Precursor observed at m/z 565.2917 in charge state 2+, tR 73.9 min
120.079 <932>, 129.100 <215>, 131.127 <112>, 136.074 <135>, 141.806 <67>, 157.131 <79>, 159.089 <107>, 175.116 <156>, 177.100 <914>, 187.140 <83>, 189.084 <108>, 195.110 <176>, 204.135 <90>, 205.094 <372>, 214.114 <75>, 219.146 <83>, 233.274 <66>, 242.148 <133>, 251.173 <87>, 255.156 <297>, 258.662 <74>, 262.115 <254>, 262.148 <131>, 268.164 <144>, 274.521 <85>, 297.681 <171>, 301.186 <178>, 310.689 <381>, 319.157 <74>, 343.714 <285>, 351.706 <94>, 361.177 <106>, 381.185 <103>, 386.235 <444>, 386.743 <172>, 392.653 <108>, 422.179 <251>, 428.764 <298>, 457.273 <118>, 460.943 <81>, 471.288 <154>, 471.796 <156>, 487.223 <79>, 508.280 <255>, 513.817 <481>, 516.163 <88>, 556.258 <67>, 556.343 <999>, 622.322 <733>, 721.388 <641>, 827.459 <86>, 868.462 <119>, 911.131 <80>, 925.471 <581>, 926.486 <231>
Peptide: GFGFVNFVSR
Certainty: 99%
Not ruled out: none
PTMs: none | Chemical formula: C54H76N14O13 | Mass error: -2.5 ppm | Explained intensity: 41% | Precursor neutral mass: 1128.569 Da
Annotated peaks:
  120.079 imm(F)
  175.116 y1
  177.100 a2
  205.094 b2
  214.114 internal-VN
  262.115 b3
  262.148 y2
  508.280 y4
  622.322 y5
  721.388 y6
  868.462 y7
  925.471 y8

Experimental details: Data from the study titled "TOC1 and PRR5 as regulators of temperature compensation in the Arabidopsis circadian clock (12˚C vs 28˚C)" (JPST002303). Source organism: Arabidopsis thaliana. Proteolysis: trypsin. Instrument: Orbitrap Exploris 480; fragmentation: HCD.